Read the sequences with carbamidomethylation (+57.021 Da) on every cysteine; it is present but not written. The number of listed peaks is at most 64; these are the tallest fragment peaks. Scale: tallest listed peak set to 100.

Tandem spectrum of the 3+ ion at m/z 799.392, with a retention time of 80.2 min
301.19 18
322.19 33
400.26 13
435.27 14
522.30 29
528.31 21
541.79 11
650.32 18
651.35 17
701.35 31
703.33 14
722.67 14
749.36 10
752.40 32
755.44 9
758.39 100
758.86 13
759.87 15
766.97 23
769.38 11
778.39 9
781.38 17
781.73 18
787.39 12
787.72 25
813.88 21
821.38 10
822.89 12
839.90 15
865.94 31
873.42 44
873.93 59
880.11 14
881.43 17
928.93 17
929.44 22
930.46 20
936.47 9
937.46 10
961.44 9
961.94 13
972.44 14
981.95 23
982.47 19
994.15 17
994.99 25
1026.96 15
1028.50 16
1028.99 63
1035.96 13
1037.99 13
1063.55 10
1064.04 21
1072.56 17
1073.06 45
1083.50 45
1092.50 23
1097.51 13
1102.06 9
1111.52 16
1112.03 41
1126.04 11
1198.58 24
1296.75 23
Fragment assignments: y(2) +FR 322.19, y(3) +L 435.27, y(4) +S 522.30, y(5) +E 651.35, y(6) +T 752.40, y(7) +E 881.43, y(9) +DT 1097.51, y(13)++ 749.36, y(18)++ 1035.96, y(19)++ +I 1092.50, b(6) 701.35, y(17)-H2O++ 961.44, y(17)-NH3++ 961.94, y(18)-H2O++ 1026.96, y(19)-H2O++ 1083.50, p++ 1198.58
Likeliest peptide: VIIMDEPTDALTDTETESLFR
How sure: high, 99%
Modified residues: none
Elemental formula: C103H166N24O39S
Share of listed intensity explained: 25%
Bond coverage: 11 of 20
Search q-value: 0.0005
Measured neutral mass: 2395.154 Da

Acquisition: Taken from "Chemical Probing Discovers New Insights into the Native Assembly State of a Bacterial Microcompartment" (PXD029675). The biological source of the sample is Salmonella enterica subsp. enterica serovar Typhimurium str. LT2. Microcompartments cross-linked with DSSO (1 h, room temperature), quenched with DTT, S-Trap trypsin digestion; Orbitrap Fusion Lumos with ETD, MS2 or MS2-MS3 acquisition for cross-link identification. Sample conditions: strain: LT2; treatment: DSSO cross-linker. Proteins were subjected to digestion with trypsin. Note that the data were acquired on Orbitrap Fusion Lumos with CID fragmentation.